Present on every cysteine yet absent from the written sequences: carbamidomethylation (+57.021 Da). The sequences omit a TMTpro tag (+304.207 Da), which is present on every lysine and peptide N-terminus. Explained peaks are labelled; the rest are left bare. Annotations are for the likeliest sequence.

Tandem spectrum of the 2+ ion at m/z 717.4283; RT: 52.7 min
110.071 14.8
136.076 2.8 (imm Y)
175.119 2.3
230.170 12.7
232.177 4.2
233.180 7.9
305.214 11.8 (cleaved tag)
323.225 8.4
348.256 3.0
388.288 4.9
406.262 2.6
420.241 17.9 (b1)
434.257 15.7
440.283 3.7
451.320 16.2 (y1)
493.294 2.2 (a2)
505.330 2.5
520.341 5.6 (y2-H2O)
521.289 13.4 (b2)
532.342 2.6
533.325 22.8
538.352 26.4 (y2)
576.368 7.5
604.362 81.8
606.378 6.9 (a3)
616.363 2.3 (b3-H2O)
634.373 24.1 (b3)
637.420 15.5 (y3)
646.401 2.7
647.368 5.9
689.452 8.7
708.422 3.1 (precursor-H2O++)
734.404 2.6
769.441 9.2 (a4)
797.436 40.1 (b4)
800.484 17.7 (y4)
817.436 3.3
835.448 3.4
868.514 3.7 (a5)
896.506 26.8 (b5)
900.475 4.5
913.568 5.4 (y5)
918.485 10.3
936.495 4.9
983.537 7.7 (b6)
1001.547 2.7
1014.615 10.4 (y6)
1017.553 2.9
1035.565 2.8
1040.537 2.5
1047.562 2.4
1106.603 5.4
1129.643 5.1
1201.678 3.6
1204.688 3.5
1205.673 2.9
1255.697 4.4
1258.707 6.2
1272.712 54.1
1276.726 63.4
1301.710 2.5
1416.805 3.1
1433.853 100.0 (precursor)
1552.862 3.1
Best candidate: DTLYVSK [confident]
Chemical formula: C53[13C]14H110N10[15N]4O19
Explained intensity: 47%
Precursor neutral mass: 1432.842 Da

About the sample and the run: The origin of the sample is Rattus norvegicus. Experimental condition: material: hippocampus; time: aged (70 weeks old at start); tmt mix: ethanol gavage and water gavage rats; fraction: 17. The protease here was trypsin. The measurements were made on Q Exactive HF.